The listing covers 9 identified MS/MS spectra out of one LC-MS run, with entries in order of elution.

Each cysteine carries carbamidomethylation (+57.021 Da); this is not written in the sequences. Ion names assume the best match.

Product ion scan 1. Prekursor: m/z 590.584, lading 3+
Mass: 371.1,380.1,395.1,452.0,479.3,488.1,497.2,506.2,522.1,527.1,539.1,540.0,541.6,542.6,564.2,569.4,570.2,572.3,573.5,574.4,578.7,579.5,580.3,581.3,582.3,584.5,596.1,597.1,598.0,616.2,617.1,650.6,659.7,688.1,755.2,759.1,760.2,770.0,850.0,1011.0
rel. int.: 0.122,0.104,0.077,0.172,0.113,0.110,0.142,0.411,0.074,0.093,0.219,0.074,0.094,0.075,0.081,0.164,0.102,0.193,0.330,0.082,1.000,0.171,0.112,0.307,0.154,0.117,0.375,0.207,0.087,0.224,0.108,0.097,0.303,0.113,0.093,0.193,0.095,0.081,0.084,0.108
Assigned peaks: 380.1 [y7^2], 395.1 [y3], 452.0 [y4], 488.1 [y9^2], 497.2 [b9-H2O^2], 506.2 [b9^2], 522.1 [y5-NH3], 539.1 [y5], 540.0 [y5 isotope], 584.5 [p-H2O^3], 596.1 [y6], 616.2 [b11^2], 650.6 [b12-H2O^2], 659.7 [b12^2], 688.1 [b13^2], 759.1 [y7], 760.2 [y7 isotope], 770.0 [b14^2]
Suggested sequence: SEHNEPTSEYGSGYGR
Reliability: confident
Other contenders: none close
Modifications: none
Elemental formula: C73H104N22O30
Calculated monoisotopic mass: 1768.7289 Da
Share of listed intensity explained: 43%
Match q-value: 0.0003
Precursor neutral mass: 1768.730 Da
Residues whose order the peaks leave open: S1-T7, S8-E9, G15-R16

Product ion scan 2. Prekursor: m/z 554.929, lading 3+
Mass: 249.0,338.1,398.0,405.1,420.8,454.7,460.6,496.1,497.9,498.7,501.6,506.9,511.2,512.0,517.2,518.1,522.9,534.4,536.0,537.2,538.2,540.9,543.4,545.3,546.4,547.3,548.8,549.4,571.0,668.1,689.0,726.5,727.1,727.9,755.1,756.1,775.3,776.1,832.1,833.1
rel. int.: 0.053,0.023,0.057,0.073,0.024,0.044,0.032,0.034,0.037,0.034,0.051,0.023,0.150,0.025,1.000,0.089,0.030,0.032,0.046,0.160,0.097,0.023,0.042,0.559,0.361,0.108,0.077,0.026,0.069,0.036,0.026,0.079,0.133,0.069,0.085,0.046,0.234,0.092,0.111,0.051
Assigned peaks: 517.2 [y14^3], 727.1 [y13^2], 755.1 [y6], 756.1 [y6 isotope], 775.3 [y14^2]
Suggested sequence: IPGTSDTHVSYSQDR
Reliability: confident
Other contenders: none close
Modifications: none
Elemental formula: C69H107N21O27
Calculated monoisotopic mass: 1661.7645 Da
Share of listed intensity explained: 35%
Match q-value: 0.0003
Precursor neutral mass: 1661.765 Da
Residues whose order the peaks leave open: G3-V9, S10-R15

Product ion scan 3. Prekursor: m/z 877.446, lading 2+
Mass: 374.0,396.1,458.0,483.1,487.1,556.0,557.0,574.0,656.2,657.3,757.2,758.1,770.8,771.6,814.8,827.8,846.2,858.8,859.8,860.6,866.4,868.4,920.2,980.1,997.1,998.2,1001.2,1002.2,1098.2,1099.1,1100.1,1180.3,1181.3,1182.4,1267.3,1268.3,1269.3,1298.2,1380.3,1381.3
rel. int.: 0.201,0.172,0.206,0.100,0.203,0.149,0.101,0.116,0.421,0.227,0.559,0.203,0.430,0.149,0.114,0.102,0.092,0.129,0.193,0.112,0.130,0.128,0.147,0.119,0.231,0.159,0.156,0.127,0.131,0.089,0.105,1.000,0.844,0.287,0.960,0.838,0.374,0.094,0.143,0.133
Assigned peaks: 374.0 [b3], 458.0 [y4], 487.1 [b4], 556.0 [b5-H2O], 574.0 [b5], 656.2 [y6], 657.3 [y6 isotope], 757.2 [y7], 758.1 [y7 isotope], 770.8 [y13^2], 827.8 [y14^2], 868.4 [p-H2O^2], 920.2 [y8], 980.1 [b8-NH3], 997.1 [b8], 998.2 [b8 isotope], 1098.2 [b9], 1099.1 [b9 isotope], 1180.3 [y10], 1181.3 [y10 isotope], 1267.3 [y11], 1268.3 [y11 isotope], 1380.3 [y12], 1381.3 [y12 isotope]
Suggested sequence: VNCISPYYTPTPLTK
Reliability: confident
Other contenders: none close
Modifications: only the fixed ones
Elemental formula: C80H124N18O24S
Calculated monoisotopic mass: 1752.8757 Da
Share of listed intensity explained: 76%
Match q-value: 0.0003
Precursor neutral mass: 1752.877 Da
Residues whose order the peaks leave open: P6-Y7, P10-T11, P12-K15

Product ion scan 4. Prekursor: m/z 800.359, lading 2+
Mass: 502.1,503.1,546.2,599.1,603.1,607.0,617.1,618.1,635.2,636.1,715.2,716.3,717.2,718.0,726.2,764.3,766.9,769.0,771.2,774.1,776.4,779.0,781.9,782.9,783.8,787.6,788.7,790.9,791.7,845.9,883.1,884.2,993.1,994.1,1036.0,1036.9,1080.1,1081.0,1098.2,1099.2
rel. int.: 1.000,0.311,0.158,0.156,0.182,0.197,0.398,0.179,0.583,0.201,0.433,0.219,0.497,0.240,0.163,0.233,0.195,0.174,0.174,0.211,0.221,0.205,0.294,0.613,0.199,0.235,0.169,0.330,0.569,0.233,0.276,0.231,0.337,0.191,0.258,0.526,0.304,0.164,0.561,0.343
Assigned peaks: 502.1 [y4], 503.1 [y4 isotope], 603.1 [y5], 607.0 [b5], 715.2 [y12^2], 717.2 [y7], 718.0 [y7 isotope], 726.2 [a6], 790.9 [p-H2O^2], 845.9 [y8], 883.1 [b7], 993.1 [y9], 994.1 [y9 isotope], 1098.2 [b10], 1099.2 [b10 isotope]
Suggested sequence: GIYCIFEGGTPDDR
Reliability: probable
Other contenders: none close
Modifications: only the fixed ones
Elemental formula: C69H102N18O24S
Calculated monoisotopic mass: 1598.7035 Da
Share of listed intensity explained: 44%
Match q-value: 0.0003
Precursor neutral mass: 1598.703 Da
Residues whose order the peaks leave open: G1-I2, Y3-I5, P11-R14

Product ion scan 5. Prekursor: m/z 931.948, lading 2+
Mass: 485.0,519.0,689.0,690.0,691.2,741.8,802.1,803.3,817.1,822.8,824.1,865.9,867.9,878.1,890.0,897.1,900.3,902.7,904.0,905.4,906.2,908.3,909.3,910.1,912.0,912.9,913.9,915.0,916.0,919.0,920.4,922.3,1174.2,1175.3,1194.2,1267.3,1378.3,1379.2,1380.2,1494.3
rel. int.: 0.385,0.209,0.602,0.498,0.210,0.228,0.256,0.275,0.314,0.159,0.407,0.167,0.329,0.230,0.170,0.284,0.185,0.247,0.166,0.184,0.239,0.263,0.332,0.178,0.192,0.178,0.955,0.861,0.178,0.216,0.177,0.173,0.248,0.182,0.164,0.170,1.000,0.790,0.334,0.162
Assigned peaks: 485.0 [b5], 519.0 [y4], 689.0 [y6], 802.1 [y7], 867.9 [y16^2], 897.1 [b10-NH3], 913.9 [b10], 1174.2 [b12], 1175.3 [b12 isotope], 1194.2 [y11], 1378.3 [y13], 1379.2 [y13 isotope]
Suggested sequence: GAQLDPSGSTFLGLDDNR
Reliability: probable
Other contenders: none close
Modifications: none
Elemental formula: C78H123N23O30
Calculated monoisotopic mass: 1861.8806 Da
Share of listed intensity explained: 43%
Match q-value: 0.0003
Precursor neutral mass: 1861.881 Da
Residues whose order the peaks leave open: G1-A2, Q3-D5, P6-S7, G8-T10, G13-L14, D15-R18

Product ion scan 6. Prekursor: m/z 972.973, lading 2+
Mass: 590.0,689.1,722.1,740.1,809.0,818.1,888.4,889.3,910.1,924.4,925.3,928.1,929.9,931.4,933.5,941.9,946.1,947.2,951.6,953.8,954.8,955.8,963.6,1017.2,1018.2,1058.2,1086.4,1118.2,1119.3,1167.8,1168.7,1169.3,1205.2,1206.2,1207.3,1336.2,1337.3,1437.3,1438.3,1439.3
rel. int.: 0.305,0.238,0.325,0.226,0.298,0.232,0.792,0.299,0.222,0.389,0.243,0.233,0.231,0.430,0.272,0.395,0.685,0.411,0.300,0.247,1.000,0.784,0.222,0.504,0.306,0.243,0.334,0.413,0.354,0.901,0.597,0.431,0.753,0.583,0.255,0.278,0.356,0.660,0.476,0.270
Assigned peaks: 590.0 [y6], 689.1 [y7], 740.1 [b7], 809.0 [b8-H2O], 818.1 [y8], 910.1 [b9-H2O], 928.1 [b9], 946.1 [y9], 947.2 [y9 isotope], 963.6 [p-H2O^2], 1017.2 [y10], 1018.2 [y10 isotope], 1118.2 [y11], 1119.3 [y11 isotope], 1205.2 [y12], 1206.2 [y12 isotope], 1336.2 [y13], 1337.3 [b13-H2O], 1437.3 [y14], 1438.3 [y14 isotope]
Suggested sequence: GFGFVTMSTAQEVEAAATK
Reliability: confident
Other contenders: none close
Modifications: none
Elemental formula: C85H133N21O29S
Calculated monoisotopic mass: 1943.9299 Da
Share of listed intensity explained: 47%
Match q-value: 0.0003
Precursor neutral mass: 1943.931 Da
Residues whose order the peaks leave open: G1-V5, E14-K19

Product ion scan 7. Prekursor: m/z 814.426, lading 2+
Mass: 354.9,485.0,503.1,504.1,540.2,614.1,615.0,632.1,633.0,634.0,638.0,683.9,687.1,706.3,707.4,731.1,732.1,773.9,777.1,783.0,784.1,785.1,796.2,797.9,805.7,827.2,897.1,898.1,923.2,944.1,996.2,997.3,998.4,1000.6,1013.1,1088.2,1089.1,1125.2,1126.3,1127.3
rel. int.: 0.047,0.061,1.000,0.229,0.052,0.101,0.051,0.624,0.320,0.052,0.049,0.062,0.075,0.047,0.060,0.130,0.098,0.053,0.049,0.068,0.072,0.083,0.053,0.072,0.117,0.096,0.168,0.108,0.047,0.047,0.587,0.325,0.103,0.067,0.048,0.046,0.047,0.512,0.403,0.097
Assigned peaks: 485.0 [y5-H2O], 503.1 [y5], 504.1 [y5 isotope], 540.2 [b5], 614.1 [y6-H2O], 632.1 [y6], 633.0 [y6 isotope], 731.1 [y7], 784.1 [b7], 827.2 [y8-NH3], 897.1 [b8], 898.1 [b8 isotope], 996.2 [b9], 997.3 [b9 isotope], 1088.2 [y10], 1125.2 [b10], 1126.3 [b10 isotope]
Suggested sequence: AIEILDELVEPGSDK
Reliability: probable
Other contenders: none close
Modifications: none
Elemental formula: C71H118N16O27
Calculated monoisotopic mass: 1626.8352 Da
Share of listed intensity explained: 76%
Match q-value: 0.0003
Precursor neutral mass: 1626.837 Da
Residues whose order the peaks leave open: A1-L5, D6-E7, P11-K15

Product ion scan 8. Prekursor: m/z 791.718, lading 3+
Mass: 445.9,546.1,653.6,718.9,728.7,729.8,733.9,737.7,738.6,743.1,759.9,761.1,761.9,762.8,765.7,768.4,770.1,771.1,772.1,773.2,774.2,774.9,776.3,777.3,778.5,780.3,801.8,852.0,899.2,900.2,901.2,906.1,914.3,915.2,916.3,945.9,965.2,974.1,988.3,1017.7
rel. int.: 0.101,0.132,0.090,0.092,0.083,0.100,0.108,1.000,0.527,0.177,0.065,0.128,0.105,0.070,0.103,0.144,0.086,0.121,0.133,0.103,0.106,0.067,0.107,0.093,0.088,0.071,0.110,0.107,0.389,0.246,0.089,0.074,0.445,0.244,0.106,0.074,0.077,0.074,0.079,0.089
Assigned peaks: 445.9 [y4], 546.1 [b4], 728.7 [y13-H2O^2], 737.7 [y13^2], 761.1 [b13^2], 771.1 [b7], 801.8 [y14^2], 852.0 [y8], 899.2 [b8], 900.2 [b8 isotope], 914.3 [y17^2], 965.2 [y9]
Suggested sequence: LVWFPGAQPPEWLDGSM(+15.99)VGDR
Reliability: probable
Other contenders: none close
Modifications: oxidation on M17
Elemental formula: C109H157N27O31S
Calculated monoisotopic mass: 2372.1260 Da
Share of listed intensity explained: 47%
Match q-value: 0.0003
Precursor neutral mass: 2372.132 Da
Residues whose order the peaks leave open: L1-F4, P5-A7, P9-W12, D14-M17, V18-R21

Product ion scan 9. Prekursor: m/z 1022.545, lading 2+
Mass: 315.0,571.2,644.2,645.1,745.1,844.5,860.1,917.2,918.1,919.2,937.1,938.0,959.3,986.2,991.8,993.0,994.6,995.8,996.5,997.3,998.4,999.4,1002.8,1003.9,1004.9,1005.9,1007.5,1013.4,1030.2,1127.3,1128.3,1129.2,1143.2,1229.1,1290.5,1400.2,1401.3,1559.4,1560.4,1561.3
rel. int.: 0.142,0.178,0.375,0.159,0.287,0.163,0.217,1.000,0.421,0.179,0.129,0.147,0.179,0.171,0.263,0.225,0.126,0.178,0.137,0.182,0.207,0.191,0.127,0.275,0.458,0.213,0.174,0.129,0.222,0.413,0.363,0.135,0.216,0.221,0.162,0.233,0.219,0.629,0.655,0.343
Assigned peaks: 644.2 [y6], 645.1 [y6 isotope], 745.1 [y7], 844.5 [y16^2], 860.1 [y8], 917.2 [y9], 918.1 [y9 isotope], 937.1 [y17^2], 997.3 [b9-NH3], 1013.4 [p-H2O^2], 1030.2 [y10], 1127.3 [b10], 1128.3 [b10 isotope], 1143.2 [y11], 1400.2 [b13], 1401.3 [b13 isotope], 1559.4 [y15], 1560.4 [y15 isotope]
Suggested sequence: GLWQPFTALLGDTPSVDVK
Reliability: confident
Other contenders: none close
Modifications: none
Elemental formula: C95H146N22O28
Calculated monoisotopic mass: 2043.0677 Da
Share of listed intensity explained: 58%
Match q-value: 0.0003
Precursor neutral mass: 2043.075 Da
Residues whose order the peaks leave open: G1-L2, P5-A8, P14-K19

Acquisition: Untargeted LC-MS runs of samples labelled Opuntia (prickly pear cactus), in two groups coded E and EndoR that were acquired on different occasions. The protease used was trypsin. Ion dissociation was performed by CID. Expect fragment mass errors of up to 0.5 m/z.